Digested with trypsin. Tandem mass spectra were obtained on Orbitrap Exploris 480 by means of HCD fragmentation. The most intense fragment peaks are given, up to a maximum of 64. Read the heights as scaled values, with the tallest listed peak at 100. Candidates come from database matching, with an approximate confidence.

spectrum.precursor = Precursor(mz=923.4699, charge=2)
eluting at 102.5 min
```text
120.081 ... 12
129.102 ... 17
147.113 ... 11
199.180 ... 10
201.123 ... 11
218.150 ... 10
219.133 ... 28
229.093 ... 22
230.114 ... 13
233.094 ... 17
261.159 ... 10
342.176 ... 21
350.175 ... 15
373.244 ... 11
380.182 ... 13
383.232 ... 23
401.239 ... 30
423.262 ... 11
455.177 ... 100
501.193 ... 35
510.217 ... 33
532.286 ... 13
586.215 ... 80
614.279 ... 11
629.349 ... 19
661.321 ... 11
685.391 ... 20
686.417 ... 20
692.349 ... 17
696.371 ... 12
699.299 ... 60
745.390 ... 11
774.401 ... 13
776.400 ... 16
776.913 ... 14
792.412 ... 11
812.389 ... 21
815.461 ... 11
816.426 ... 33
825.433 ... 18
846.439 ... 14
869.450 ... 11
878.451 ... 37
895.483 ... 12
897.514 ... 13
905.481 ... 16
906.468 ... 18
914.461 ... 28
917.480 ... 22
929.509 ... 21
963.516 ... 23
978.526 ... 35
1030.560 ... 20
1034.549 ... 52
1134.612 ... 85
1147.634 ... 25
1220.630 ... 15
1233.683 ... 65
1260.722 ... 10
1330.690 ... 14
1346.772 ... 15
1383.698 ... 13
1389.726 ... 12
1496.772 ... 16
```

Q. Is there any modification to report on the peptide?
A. Yes, as follows: cyclisation to pyroglutamate on the N-terminus.

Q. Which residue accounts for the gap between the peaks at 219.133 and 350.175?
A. Taking the difference yields 131.042, in agreement with methionine (M), residue mass 131.040.

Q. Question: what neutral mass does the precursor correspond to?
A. Evaluating 2 × (m/z − 1.00728) gives 1844.925 Da.

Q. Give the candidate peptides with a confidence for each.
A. [Gln->pyro-Glu]-QIDDMLIAKDKEIMTV (confidence 0.99)

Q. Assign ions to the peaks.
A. 201.123 [y2-H2O]; 219.133 [y2]; 350.175 [y3]; 455.177 [b4]; 586.215 [b5]; 692.349 [b12^2]; 699.299 [b6]; 745.390 [y13-NH3^2]; 812.389 [b7]; 914.461 [parent-H2O^2]; 963.516 [y8]; 1034.549 [y9]; 1147.634 [y10]; 1260.722 [y11]; 1383.698 [b12]; 1496.772 [b13]
Probable second peptide in the scan: DAENAIVGVYEPLLSTR (2+, m/z 923.97): 501.193 [b5]; 614.279 [b6]; 686.417 [y6]; 815.461 [y7]; 978.526 [y8]; 1134.612 [y10]; 1233.683 [y11]; 1346.772 [y12]